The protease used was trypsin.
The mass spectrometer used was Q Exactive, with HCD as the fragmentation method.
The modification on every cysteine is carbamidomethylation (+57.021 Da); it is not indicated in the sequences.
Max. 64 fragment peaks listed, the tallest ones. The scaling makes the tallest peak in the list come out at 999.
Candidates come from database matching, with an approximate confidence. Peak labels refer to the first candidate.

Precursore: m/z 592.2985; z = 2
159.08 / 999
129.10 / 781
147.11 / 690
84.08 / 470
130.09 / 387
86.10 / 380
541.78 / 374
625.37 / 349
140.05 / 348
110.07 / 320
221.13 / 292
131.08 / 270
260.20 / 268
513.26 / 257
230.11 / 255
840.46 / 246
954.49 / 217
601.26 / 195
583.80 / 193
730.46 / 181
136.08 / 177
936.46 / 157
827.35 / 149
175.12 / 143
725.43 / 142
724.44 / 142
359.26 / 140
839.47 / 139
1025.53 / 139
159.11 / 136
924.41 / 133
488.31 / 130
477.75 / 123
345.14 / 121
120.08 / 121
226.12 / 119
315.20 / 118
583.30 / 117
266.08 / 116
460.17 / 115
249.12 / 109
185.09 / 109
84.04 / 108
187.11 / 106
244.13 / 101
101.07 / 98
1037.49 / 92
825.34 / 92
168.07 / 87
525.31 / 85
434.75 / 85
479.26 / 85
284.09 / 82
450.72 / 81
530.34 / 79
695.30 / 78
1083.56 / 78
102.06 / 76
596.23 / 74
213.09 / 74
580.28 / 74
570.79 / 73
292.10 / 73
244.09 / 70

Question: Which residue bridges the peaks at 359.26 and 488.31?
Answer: The difference is 129.05, which corresponds to glutamate (E), residue mass 129.04.

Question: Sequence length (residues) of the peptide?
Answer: Its length is 11 residues.

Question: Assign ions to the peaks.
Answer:
| m/z | ion |
|---|---|
| 147.11 | y1 +K |
| 260.20 | y2 +L |
| 359.26 | y3 +V |
| 488.31 | y4 +E |
| 625.37 | y5 +H |
| 724.44 | y6 +V |
| 839.47 | y7 +D |
| 954.49 | y8 +D |
| 477.75 | y8 2+ |
| 1025.53 | y9 +A |
| 513.26 | y9 2+ |
| 541.78 | y10 2+ +G |
| 159.08 | b2 +TG |
| 230.11 | b3 +A |
| 345.14 | b4 +D |
| 460.17 | b5 +D |
| 825.34 | b8 +VHE |
| 924.41 | b9 +V |
| 1037.49 | b10 +L |
| 129.10 | y1-H2O |
| 130.09 | y1-NH3 |
| 131.08 | a2 |
| 583.30 | precursor-H2O 2+ |
| 244.09 | int(GAD) |
| 479.26 | int(HEVL) |
| 84.04 | imm. E-H2O |
| 84.08 | imm. K-NH3 |
| 86.10 | imm. L/I |
| 102.06 | imm. E |
| 110.07 | imm. H |

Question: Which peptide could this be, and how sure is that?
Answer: TGADDVHEVLK
Confidence in the match: very strong, 99%
Runners-up: n/a

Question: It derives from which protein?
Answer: Transgelin (NEMVEDRAFT_v1g161196, A7RPC0), residues 47 to 57.